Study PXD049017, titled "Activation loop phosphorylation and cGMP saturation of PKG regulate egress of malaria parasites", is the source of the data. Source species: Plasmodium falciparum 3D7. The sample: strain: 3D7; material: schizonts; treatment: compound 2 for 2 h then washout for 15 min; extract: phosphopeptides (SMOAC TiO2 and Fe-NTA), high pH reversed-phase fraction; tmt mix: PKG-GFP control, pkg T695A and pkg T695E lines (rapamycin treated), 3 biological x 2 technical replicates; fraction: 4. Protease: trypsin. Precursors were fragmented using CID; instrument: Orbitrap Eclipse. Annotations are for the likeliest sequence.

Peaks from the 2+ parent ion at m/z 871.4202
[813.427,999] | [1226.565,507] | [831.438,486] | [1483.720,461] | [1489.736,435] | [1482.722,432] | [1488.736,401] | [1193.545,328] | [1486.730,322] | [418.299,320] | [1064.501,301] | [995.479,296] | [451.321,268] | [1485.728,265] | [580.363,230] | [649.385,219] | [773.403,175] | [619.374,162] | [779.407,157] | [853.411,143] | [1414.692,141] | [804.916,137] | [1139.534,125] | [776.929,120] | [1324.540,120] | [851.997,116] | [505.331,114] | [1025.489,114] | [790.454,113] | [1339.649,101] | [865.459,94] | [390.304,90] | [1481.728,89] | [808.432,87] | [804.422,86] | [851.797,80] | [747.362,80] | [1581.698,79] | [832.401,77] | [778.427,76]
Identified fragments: 451.321 = y1 +K[TMTpro] | 580.363 = y2 +E | 747.362 = y3 +S[Phospho] | 1324.540 = y8 | 418.299 = b1 +[TMTpro]-L | 505.331 = b2 +S | 619.374 = b3 +N | 779.407 = b4 +C[Carbamidomethyl] | 995.479 = b6 +SE | 649.385 = y3-H3PO4 | 778.427 = y4-H3PO4 | 865.459 = y5-H3PO4 | 1025.489 = y6-H3PO4 | 1139.534 = y7-H3PO4 | 1226.565 = y8-H3PO4 | 1064.501 = b7-H3PO4 | 1193.545 = b8-H3PO4 | 390.304 = a1
Ranking:
- [TMTpro]-LSNC[Carbamidomethyl]SES[Phospho]EK[TMTpro] - 99%
Mods: a TMTpro tag on the N-terminus, carbamidomethylation on C4, phosphorylation on S7 and a TMTpro tag on K9
Theoretical neutral mass: 1740.8251 Da
Precursor mass error: +0.5 ppm
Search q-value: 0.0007
Source protein: Rab GTPase activator, putative (PF3D7_1467900, Q8IKF8)
Location: 325-333
Protein's organism: Plasmodium falciparum
Neutral mass: 1740.826 Da